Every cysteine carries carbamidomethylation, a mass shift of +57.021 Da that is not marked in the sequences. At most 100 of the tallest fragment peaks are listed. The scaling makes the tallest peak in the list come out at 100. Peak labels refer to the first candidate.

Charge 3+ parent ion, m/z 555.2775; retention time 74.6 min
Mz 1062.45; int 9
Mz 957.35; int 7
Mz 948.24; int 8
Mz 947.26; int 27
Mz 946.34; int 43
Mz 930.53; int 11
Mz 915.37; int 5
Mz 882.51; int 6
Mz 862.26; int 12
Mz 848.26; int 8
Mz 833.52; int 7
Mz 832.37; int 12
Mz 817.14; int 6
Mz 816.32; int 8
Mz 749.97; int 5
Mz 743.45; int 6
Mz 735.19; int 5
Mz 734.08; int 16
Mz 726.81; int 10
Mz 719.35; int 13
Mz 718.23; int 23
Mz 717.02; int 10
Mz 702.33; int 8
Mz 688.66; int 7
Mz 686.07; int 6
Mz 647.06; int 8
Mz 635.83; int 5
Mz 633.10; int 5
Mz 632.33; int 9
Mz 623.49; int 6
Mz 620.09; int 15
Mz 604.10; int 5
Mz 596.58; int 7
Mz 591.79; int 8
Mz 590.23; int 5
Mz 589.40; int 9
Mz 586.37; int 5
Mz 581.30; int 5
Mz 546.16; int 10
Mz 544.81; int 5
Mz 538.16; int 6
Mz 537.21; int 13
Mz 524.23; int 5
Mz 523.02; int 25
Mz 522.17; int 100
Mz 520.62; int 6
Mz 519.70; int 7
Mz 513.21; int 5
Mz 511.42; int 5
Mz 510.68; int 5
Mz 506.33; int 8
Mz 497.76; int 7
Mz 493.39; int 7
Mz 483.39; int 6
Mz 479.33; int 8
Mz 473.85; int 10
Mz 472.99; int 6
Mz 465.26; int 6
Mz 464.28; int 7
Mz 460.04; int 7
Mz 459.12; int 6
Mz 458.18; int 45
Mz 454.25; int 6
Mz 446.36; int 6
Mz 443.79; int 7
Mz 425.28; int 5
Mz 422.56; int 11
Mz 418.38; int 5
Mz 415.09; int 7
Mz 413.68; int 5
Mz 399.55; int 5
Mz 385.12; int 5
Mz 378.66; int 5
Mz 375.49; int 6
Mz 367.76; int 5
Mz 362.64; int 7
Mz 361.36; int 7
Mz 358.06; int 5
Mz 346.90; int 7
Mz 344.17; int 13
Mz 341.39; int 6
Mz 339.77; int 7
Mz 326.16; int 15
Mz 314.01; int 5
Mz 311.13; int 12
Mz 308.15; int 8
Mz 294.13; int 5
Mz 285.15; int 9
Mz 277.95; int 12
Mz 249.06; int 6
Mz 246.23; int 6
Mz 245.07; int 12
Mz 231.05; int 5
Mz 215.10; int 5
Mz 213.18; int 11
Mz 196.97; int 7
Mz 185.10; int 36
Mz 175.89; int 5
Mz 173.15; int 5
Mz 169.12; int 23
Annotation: y2 +M(ox)K = 294.13, y4 +PM = 522.17, y5(2+) +V = 311.13, y6 +P = 718.23, y10(2+) = 632.33, y12(2+) +GM = 726.81, b8 = 946.34, b8(2+) = 473.85, a2 = 185.10, b2 or y3(2+) = 213.18, y7 or b7 = 832.37, y4+i = 523.02, y6+i = 719.35, b8+i = 947.26
Rank 1: VIGMHFFNPVPMM(ox)K - leaning, 70% or VIGMHFFNPVPM(ox)MK - doubtful, 30%
Too few site-determining ions to place the modification firmly.
From protein: 3-hydroxybutyryl-CoA dehydrogenase (HMPREF0389_00746, D6GPX3)

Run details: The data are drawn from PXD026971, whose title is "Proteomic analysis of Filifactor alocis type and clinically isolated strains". The origin of the sample is Filifactor alocis. Sample conditions: material: cells; medium: fastidious anaerobe agar; time: 3 days; extract: tryptic digest (PreOmics iST). Proteins were proteolysed with trypsin. Note that the data were acquired on Orbitrap Fusion with HCD fragmentation. The fragment scans are low resolution (about ±0.5 m/z).